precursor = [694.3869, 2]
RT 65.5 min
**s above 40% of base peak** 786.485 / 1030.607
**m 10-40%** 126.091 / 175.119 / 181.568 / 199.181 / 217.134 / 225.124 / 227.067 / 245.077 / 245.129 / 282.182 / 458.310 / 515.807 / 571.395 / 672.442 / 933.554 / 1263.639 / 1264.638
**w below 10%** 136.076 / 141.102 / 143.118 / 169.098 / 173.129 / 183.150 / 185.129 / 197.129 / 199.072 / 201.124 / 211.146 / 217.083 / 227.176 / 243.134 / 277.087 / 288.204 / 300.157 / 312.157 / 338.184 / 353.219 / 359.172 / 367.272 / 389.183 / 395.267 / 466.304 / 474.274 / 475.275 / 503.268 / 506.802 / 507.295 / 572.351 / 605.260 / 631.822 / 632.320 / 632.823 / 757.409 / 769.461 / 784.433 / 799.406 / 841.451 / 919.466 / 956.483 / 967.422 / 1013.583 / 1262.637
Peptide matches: {"EDIPFNTIK[+42.0106]IR": 0.99}
Modified residues: acetylation on K9; Elemental formula: C63H102N16O19; Monoisotopic mass: 1386.7507 Da; Matched intensity: 64%; Organism: Saccharomyces cerevisiae; Measured neutral mass: 1386.759 Da; Order not fixed by the main ion series: E1-D2
Fragment assignments:
* 175.119 = y1
* 288.204 = y2
* 458.310 = y3
* 571.395 = y4
* 672.442 = y5
* 786.485 = y6
* 933.554 = y7
* 1030.607 = y8
* 515.807 = y8^2+
* 572.351 = y9^2+
* 245.077 = b2
* 769.461 = y6-NH3
* 1013.583 = y8-NH3
* 506.802 = y8-H2O^2+
* 507.295 = y8-NH3^2+
* 227.067 = b2-H2O
* 217.083 = a2
* 183.150 = int. IP-CO
* 211.146 = int. IP
* 217.134 = int. PF-CO
* 245.129 = int. PF
* 359.172 = int. PFN
* 126.091 = K(ac)-NH3 immonium
* 143.118 = K(ac) immonium

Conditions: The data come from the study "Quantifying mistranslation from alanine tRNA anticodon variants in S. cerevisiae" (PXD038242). organism=Saccharomyces cerevisiae. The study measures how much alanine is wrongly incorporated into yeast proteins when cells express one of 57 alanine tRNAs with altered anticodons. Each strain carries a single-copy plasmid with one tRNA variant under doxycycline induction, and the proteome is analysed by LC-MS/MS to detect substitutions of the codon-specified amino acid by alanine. Proteins were subjected to digestion with trypsin. Mass spectrometer: Orbitrap Eclipse. Fragmentation method: HCD.